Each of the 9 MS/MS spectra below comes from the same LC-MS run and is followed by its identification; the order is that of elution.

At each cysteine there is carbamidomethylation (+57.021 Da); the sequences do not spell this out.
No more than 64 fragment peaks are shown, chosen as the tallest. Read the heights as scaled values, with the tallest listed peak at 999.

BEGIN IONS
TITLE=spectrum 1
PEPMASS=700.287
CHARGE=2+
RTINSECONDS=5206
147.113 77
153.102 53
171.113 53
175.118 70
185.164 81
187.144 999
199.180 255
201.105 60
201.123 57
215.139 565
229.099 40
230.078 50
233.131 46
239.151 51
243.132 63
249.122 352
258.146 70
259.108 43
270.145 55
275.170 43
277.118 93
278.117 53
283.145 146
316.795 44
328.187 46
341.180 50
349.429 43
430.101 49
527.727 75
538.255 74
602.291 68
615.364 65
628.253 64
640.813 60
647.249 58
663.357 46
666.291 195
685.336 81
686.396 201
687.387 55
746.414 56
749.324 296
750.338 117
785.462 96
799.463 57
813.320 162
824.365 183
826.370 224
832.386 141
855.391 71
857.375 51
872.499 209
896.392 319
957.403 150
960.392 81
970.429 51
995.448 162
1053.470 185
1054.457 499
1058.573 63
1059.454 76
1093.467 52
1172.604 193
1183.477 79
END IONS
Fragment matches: 175.118: y1; 666.291: y5; 813.320: y6; 960.392: y7; 277.118: b2; 602.291: y5-CH4SO; 749.324: y6-CH4SO; 896.392: y7-CH4SO; 1059.454: y8-CH4SO; 259.108: b2-H2O; 249.122: a2
Best match: EFYFM[Oxidation]EM[Oxidation]NTR
Probability correct: 0.90
Chemical formula: C61H86N14O20S2
Share of listed intensity explained: 21%
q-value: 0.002

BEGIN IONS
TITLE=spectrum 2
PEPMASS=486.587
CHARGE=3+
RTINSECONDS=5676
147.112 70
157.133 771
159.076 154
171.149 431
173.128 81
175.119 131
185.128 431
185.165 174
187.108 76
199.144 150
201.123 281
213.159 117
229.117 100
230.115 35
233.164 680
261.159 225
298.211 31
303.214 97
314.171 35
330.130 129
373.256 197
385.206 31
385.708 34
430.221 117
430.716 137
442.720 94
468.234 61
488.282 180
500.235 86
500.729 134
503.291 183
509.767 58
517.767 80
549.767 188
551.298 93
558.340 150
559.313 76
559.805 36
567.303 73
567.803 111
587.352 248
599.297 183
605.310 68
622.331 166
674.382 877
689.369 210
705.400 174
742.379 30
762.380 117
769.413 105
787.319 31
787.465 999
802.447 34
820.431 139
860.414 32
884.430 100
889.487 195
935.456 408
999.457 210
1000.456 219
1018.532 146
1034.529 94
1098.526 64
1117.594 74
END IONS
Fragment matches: 147.112: y1; 303.214: y2; 551.298: y4; 622.331: y5; 769.413: y6; 385.206: y6++; 884.430: y7; 442.720: y7++; 999.457: y8; 500.235: y8++; 1098.526: y9; 549.767: y9++; 599.297: y10++; 261.159: b2; 558.340: y5-CH4SO; 605.310: y5-NH3; 705.400: y6-CH4SO; 820.431: y7-CH4SO; 935.456: y8-CH4SO; 468.234: y8-CH4SO++; 1034.529: y9-CH4SO; 517.767: y9-CH4SO++; 567.303: y10-CH4SO++; 233.164: a2; 314.171: int. VVD; 330.130: int. VDD; 1000.456: y8 isotope
Best match: FLVVDDFATM[Oxidation]RK
Probability correct: 0.99
Chemical formula: C66H104N16O19S
Share of listed intensity explained: 36%
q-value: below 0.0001
Likely interfering peptide: AILSVDVVR [z=2] - 175.119: y1; 185.128: b2; 298.211: b3; 373.256: y3; 488.282: y4; 587.352: y5; 674.382: y6; 787.465: y7

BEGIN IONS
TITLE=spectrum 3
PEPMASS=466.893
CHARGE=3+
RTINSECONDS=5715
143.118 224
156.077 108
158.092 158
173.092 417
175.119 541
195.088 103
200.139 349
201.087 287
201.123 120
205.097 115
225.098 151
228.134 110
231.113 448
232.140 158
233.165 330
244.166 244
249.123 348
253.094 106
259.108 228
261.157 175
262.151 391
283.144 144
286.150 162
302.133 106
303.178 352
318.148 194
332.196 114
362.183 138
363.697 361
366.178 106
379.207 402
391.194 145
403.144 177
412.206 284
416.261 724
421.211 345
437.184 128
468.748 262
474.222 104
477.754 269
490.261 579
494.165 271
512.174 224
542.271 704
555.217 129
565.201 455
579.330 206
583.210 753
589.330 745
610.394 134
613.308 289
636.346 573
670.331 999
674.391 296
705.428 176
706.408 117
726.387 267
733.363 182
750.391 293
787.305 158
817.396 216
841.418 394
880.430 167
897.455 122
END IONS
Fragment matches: 175.119: y1; 303.178: y2; 416.261: y3; 579.330: y4; 636.346: y5; 750.391: y6; 897.455: y7; 201.087: b2; 403.144: b4; 158.092: y1-NH3; 286.150: y2-NH3; 733.363: y6-NH3; 880.430: y7-NH3; 173.092: a2; 302.133: int. SDV
Best match: AESDVFNGYIQR
Probability correct: 0.99
Chemical formula: C61H91N17O21
Share of listed intensity explained: 25%
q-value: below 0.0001
Protein: YdiY protein (ydiY, Q6MRC5)

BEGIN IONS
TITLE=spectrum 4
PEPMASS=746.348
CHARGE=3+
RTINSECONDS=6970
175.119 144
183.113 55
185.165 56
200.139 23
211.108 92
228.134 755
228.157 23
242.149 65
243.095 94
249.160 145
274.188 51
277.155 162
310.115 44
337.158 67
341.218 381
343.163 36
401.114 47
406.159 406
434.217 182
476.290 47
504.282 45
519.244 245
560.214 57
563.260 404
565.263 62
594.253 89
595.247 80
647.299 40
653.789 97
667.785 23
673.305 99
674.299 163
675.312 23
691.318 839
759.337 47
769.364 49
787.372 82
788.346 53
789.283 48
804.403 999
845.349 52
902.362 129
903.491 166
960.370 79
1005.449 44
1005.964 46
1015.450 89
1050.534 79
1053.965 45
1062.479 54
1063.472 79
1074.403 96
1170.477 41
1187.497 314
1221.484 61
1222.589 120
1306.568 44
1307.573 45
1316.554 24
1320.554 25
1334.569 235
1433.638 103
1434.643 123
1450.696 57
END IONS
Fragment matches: 175.119: y1; 274.188: y2; 434.217: y3; 563.260: y4; 691.318: y5; 804.403: y6; 1050.534: y8; 1222.589: y10; 1450.696: y12; 1005.449: y17++; 1062.479: y18++; 228.134: b2; 343.163: b3; 902.362: b8; 1015.450: b9; 1187.497: b11; 594.253: b11++; 1334.569: b12; 667.785: b12++; 1433.638: b13; 673.305: y5-H2O; 674.299: y5-NH3; 337.158: y5-H2O++; 787.372: y6-NH3; 1053.965: y18-NH3++; 211.108: b2-NH3; 1170.477: b11-NH3; 1316.554: b12-H2O; 200.139: a2; 1306.568: a12; 242.149: int. LQ; 310.115: int. GHD; 341.218: int. VLQ; 1307.573: a12 isotope; 1434.643: b13 isotope
Best match: INDSYGHDIGDFVLQECVR
Probability correct: 0.99
Chemical formula: C96H145N27O33S
Share of listed intensity explained: 71%
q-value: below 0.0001
Protein: diguanylate cyclase (B9G79_11600, A0A1Z3N9L6)

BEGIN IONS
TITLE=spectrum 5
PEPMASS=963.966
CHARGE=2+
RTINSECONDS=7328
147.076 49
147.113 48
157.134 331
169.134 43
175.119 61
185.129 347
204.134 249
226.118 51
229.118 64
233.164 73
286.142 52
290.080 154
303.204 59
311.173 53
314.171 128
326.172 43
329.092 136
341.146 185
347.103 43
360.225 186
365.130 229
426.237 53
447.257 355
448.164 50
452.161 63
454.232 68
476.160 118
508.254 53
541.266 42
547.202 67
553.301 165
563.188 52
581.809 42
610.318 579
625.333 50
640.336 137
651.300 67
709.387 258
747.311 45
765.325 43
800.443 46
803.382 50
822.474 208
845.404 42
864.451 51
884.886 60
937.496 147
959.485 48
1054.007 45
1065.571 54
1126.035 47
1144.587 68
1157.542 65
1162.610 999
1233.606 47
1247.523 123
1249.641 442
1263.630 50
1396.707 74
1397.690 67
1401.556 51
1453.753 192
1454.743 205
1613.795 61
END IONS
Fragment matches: 147.113: y1; 204.134: y2; 303.204: y3; 360.225: y4; 447.257: y5; 610.318: y6; 709.387: y7; 822.474: y8; 937.496: y9; 1162.610: y11; 581.809: y11++; 1249.641: y12; 1396.707: y13; 185.129: b2; 314.171: b3; 765.325: b7; 1144.587: y11-H2O; 747.311: b7-H2O; 157.134: a2; 226.118: int. PQ; 229.118: int. DI; 290.080: int. EC; 329.092: int. ECG-H2O; 341.146: int. PQD; 347.103: int. ECG; 365.130: int. CGF; 452.161: int. CGFS; 454.232: int. PQDI; 553.301: int. PQDIV
Best match: ALECGFSPQDIVYSGVGK
Probability correct: 0.99
Chemical formula: C85H131N21O28S
Share of listed intensity explained: 71%
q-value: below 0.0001
Protein: Diaminopimelate decarboxylase (lysA, Q6MM66)

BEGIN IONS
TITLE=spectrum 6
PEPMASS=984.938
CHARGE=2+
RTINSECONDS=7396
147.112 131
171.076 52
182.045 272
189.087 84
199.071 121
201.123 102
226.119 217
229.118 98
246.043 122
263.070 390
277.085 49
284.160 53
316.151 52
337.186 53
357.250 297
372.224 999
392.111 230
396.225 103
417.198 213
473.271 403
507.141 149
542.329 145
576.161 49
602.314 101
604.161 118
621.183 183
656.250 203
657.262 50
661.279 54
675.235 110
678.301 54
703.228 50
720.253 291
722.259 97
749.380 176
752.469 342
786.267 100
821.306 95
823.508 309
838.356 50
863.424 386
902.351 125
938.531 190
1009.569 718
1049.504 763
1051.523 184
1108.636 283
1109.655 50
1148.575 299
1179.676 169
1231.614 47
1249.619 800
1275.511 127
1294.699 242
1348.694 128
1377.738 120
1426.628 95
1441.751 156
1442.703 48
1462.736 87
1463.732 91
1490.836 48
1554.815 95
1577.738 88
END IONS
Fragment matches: 147.112: y1; 372.224: y3; 473.271: y4; 602.314: y5; 749.380: y6; 863.424: y7; 1049.504: y8; 1148.575: y9; 1249.619: y10; 1348.694: y11; 1462.736: y12; 1577.738: y13; 263.070: b2; 392.111: b3; 507.141: b4; 621.183: b5; 720.253: b6; 821.306: b7; 1231.614: y10-H2O; 199.071: b2-CH4SO; 604.161: b5-NH3; 656.250: b6-CH4SO; 703.228: b6-NH3; 902.351: b8-H2O; 201.123: int. VT; 226.119: int. PQ; 277.085: int. M[Oxidation]E; 1463.732: y12 isotope
Best match: DM[Oxidation]EDNVTVWNFETPQK
Probability correct: 0.99
Chemical formula: C85H125N21O31S
Share of listed intensity explained: 56%
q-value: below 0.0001
Protein: Uncharacterized protein (B9G79_15850, A0A1Z3NBW7)

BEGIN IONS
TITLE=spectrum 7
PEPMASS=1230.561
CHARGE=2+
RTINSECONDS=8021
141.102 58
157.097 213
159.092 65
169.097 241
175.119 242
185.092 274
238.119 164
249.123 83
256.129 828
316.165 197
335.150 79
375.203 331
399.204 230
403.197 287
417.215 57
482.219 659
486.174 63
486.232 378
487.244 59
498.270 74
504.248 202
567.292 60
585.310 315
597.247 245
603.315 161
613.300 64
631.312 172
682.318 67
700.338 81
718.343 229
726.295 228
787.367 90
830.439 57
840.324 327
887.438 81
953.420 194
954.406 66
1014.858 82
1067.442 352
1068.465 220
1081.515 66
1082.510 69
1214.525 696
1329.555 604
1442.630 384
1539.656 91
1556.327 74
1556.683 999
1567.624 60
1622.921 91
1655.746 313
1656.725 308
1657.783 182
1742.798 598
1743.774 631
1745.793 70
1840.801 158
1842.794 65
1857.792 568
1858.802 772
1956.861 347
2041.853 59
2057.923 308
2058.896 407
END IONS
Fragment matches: 175.119: y1; 335.150: y2; 482.219: y3; 597.247: y4; 726.295: y5; 840.324: y6; 953.420: y7; 1214.525: y9; 1329.555: y10; 1442.630: y11; 1556.683: y12; 1655.746: y13; 1742.798: y14; 1857.792: y15; 1956.861: y16; 2057.923: y17; 185.092: b2; 256.129: b3; 403.197: b4; 504.248: b5; 603.315: b6; 718.343: b7; 1539.656: y12-NH3; 1840.801: y15-NH3; 238.119: b3-H2O; 486.232: b5-H2O; 585.310: b6-H2O; 700.338: b7-H2O; 787.367: b8-H2O; 157.097: a2; 375.203: a4; 141.102: int. PA-CO; 169.097: int. PA; 249.123: int. FT; 316.165: int. PAF; 417.215: int. PAFT; 631.312: int. PAFTVD; 1858.802: y15 isotope
Best match: SPAFTVDSVNLDFNLNEDFCR
Probability correct: 0.99
Chemical formula: C107H158N28O37S
Share of listed intensity explained: 77%
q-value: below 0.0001
Protein: Aminopeptidase N (pepN, Q6MK88)

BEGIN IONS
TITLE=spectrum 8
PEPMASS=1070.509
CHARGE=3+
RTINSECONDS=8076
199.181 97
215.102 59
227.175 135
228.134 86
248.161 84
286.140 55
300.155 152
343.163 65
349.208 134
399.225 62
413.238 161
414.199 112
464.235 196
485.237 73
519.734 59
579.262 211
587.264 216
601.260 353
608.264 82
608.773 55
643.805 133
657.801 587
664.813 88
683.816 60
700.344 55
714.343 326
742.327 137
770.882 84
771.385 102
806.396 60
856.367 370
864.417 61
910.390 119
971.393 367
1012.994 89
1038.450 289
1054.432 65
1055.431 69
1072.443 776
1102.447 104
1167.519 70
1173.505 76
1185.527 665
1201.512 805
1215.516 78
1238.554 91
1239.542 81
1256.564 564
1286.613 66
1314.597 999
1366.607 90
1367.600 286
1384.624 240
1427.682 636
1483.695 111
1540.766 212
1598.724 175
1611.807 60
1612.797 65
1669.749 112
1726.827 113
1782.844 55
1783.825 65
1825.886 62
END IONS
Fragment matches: 248.161: y2; 349.208: y3; 464.235: y4; 579.262: y5; 742.327: y6; 856.367: y7; 971.393: y8; 1072.443: y9; 1185.527: y10; 1256.564: y11; 1384.624: y12; 1483.695: y13; 1598.724: y14; 1669.749: y15; 1782.844: y16; 215.102: b2; 910.390: b8; 1038.450: b9; 519.734: b9++; 1201.512: b10; 601.260: b10++; 1314.597: b11; 657.801: b11++; 1427.682: b12; 714.343: b12++; 1540.766: b13; 770.882: b13++; 1611.807: b14; 806.396: b14++; 1726.827: b15; 1825.886: b16; 1012.994: b18++; 1054.432: y9-H2O; 1167.519: y10-H2O; 1238.554: y11-H2O; 1239.542: y11-NH3; 1366.607: y12-H2O; 1367.600: y12-NH3; 683.816: y12-H2O++; 199.181: int. II-CO; 227.175: int. II; 228.134: int. VQ; 286.140: int. ADV; 300.155: int. IAD; 343.163: int. DVQ; 399.225: int. IADV; 413.238: int. IIAD; 414.199: int. ADVQ; 771.385: b13++ isotope; 1055.431: y9-H2O isotope; 1612.797: b14 isotope
Best match: VDLQDSHDQYIIIADVQALTDNYDDTTK
Probability correct: 0.99
Chemical formula: C138H213N35O53
Share of listed intensity explained: 91%
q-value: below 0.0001
Protein: Tryptophan--tRNA ligase (B9G79_15805, A0A1Z3NBT5)

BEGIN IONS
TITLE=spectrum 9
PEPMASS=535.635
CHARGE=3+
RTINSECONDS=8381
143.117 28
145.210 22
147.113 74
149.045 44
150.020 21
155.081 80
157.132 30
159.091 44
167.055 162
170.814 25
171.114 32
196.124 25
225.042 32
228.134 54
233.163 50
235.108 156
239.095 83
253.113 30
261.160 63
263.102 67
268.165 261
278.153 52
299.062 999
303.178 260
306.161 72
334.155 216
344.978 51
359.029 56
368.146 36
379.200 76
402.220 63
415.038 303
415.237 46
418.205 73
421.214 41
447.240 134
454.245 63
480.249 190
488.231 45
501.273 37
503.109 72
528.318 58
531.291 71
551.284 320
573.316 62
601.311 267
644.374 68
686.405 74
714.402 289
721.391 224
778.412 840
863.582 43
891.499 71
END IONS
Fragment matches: 147.113: y1; 278.153: y2; 379.200: y3; 480.249: y4; 551.284: y5; 721.391: y7; 778.412: y8; 891.499: y9; 334.155: b2; 447.240: b3; 601.311: b5; 714.402: b6; 306.161: a2; 573.316: a5; 686.405: a6; 143.117: int. GI-CO; 155.081: int. PG; 171.114: int. GI; 228.134: int. LGG; 233.163: int. FL-CO; 261.160: int. FL; 268.165: int. LPG; 415.237: int. FLPG; 159.091: Imm-W
Best match: WFLPGILGGLATTMK
Probability correct: 0.99
Chemical formula: C77H121N17O18S
Share of listed intensity explained: 54%
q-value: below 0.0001
Protein: NADH-quinone oxidoreductase subunit I (nuoI, Q6MIR9)

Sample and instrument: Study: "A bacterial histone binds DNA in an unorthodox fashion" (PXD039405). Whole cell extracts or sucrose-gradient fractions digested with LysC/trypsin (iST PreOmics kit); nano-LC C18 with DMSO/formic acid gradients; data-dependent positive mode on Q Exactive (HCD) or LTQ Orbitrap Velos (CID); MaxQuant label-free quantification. Experimental condition: organism: Bdellovibrio bacteriovorus; material: cells; extract: whole cell extract; method: Q Exactive, HCD, 120 min gradient. Protease: trypsin. The fragmentation method was HCD.